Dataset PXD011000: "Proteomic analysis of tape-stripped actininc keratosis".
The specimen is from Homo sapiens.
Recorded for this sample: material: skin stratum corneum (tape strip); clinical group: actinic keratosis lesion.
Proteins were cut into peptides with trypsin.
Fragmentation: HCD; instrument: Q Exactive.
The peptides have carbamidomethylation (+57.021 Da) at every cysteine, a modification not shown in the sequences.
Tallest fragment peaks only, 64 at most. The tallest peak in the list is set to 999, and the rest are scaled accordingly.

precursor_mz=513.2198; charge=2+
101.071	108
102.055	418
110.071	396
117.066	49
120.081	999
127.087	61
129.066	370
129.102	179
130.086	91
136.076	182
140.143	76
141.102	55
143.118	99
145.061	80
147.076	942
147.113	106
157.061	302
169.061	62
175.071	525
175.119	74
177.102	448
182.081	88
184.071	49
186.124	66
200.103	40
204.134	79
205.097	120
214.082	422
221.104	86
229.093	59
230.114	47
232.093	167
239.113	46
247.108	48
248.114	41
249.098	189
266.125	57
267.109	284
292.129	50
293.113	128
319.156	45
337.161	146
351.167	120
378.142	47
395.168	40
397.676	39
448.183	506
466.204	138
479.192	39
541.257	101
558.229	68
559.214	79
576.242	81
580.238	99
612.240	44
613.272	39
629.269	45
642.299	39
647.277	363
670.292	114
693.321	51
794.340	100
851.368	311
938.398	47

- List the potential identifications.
  SSGFAQHEY
Assignment confidence: 0.99
Runners-up: nothing close

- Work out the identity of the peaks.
  Imm-Q = 101.071, Imm-E = 102.055, Imm-H = 110.071, int. SG-CO = 117.066, Imm-F = 120.081, Imm-Y = 136.076, int. SG = 145.061, a2 = 147.076, b2-H2O = 157.061, b2 = 175.071, int. GF-CO = 177.102, y1 = 182.081, int. AQ = 200.103, int. GF = 205.097, b3-H2O = 214.082, b3 = 232.093, int. HE-CO = 239.113, int. HE-H2O = 249.098, int. QH = 266.125, int. HE = 267.109, int. SGF = 292.129, y2-H2O = 293.113, int. AQH = 337.161, int. QHE = 395.168, y6(2+) = 397.676, y3 = 448.183, int. AQHE = 466.204, y4-H2O = 558.229, y4-NH3 = 559.214, y4 = 576.242, y5-H2O = 629.269, y5 = 647.277, y6 = 794.340, y7 = 851.368, y8 = 938.398

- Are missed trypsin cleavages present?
  Zero.